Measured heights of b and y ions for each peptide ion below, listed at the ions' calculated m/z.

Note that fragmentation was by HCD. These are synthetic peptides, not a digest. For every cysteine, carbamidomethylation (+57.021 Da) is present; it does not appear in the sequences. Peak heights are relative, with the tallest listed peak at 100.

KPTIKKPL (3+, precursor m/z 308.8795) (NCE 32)
132.1019=3 y1,
226.1550=18 b2,
229.1547=100 y2,
284.6945=1 b5^2,
327.2027=15 b3,
350.2418=7 y6^2,
357.2496=30 y3,
398.7682=14 y7^2,
440.2867=8 b4,
485.3446=14 y4,
568.3817=11 b5,
598.4286=5 y5,
699.4763=7 y6

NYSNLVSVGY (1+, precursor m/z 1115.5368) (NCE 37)
182.0812=4 y1,
239.1026=10 y2,
278.1135=100 b2,
338.1711=2 y3,
365.1456=41 b3,
479.1885=18 b4,
592.2725=47 b5,
691.3409=3 b6

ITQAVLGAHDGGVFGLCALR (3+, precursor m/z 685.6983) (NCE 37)
175.1190=45 y1,
215.1390=33 b2,
288.2030=8 y2,
343.1976=10 b3,
359.2401=15 y3,
414.2347=17 b4,
513.3031=5 b5,
519.2708=34 y4,
632.3549=21 y5,
651.3246=60 y12^2,
686.8431=5 y13^2,
689.3763=68 y6,
715.3539=34 y14^2,
771.8959=46 y15^2,
821.4301=26 y16^2,
836.4447=72 y7,
856.9487=29 y17^2,
935.5131=10 y8,
971.5018=5 y19^2,
992.5346=17 y9,
1049.5560=100 y10,
1120.5746=5 b12,
1164.5830=90 y11,
1301.6420=36 y12,
1372.6791=8 y13,
1429.7004=34 y14,
1542.7845=12 y15

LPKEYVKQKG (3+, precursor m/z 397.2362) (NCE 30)
204.1343=11 y2,
211.1441=4 b2,
230.6475=1 y4^2,
280.1818=1 y5^2,
316.1761=1 b5^2,
332.1928=7 y3,
361.7134=2 y6^2,
426.2347=4 y7^2,
460.2878=17 y4,
490.2822=41 y8^2,
538.8086=100 y9^2,
559.3562=6 y5,
631.3450=3 b5,
722.4196=10 y6,
851.4622=22 y7,
979.5571=5 y8

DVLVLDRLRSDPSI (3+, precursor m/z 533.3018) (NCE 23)
132.1019=14 y1,
215.1026=21 b2,
219.1339=2 y2,
316.1867=1 y3,
328.1867=6 b3,
427.2551=2 b4,
529.7831=2 y9^2,
586.3251=13 y10^2,
635.8593=31 y11^2,
641.8593=8 b11^2,
690.3857=7 b12^2,
692.4014=100 y12^2,
733.9017=53 b13^2

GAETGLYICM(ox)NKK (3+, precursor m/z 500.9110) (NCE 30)
129.0659=85 b2,
147.1128=17 y1,
258.1085=13 b3,
275.2078=6 y2,
348.6620=6 y5^2,
359.1561=6 b4,
389.2507=7 y3,
405.2040=23 y6^2,
486.7357=82 y7^2,
529.2617=2 b6,
536.2861=14 y4,
543.2777=25 y8^2,
571.7885=86 y9^2,
622.3123=100 y10^2,
686.8336=55 y11^2,
696.3168=72 y5,
809.4008=56 y6,
972.4641=51 y7,
1085.5482=4 y8,
1142.5697=8 y9

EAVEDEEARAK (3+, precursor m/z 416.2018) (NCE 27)
147.1128=3 y1,
201.0870=3 b2,
218.1499=2 y2,
223.1477=3 y4^2,
287.6690=3 y5^2,
352.1903=14 y6^2,
374.2510=3 y3,
409.7038=53 y7^2,
445.2881=15 y4,
474.2251=100 y8^2,
523.7593=44 y9^2,
559.2778=6 y10^2,
574.3307=15 y5,
703.3734=10 y6,
818.4003=15 y7,
947.4429=6 y8